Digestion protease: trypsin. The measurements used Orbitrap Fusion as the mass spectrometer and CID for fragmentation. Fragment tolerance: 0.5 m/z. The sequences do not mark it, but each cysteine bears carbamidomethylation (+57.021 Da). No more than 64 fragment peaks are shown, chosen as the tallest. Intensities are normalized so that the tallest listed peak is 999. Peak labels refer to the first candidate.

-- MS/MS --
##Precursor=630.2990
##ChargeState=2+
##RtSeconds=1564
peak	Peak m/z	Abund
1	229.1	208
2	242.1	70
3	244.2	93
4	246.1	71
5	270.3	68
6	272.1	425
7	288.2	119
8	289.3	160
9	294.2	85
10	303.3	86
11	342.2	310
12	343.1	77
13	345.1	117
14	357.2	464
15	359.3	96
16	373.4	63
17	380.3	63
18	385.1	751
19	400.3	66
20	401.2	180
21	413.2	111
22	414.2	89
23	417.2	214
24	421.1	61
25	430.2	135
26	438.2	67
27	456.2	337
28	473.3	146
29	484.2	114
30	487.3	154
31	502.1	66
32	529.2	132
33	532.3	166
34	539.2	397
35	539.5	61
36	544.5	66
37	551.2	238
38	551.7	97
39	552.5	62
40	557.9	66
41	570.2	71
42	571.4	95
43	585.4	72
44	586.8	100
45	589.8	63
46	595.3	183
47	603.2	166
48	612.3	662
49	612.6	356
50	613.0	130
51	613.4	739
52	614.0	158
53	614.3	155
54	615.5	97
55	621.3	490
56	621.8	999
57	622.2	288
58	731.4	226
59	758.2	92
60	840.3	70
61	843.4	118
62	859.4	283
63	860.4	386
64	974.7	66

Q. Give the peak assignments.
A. {"289.3": "y2", "417.2": "y4", "532.3": "y5", "603.2": "y6", "731.4": "y7", "860.4": "y8", "551.2": "y10++", "272.1": "b3", "529.2": "b5", "843.4": "b8", "342.2": "y3-H2O", "585.4": "y6-H2O", "244.2": "a3", "621.8": "p-H2O++"}

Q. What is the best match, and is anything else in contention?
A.
  ASLQEQADGANR | very strong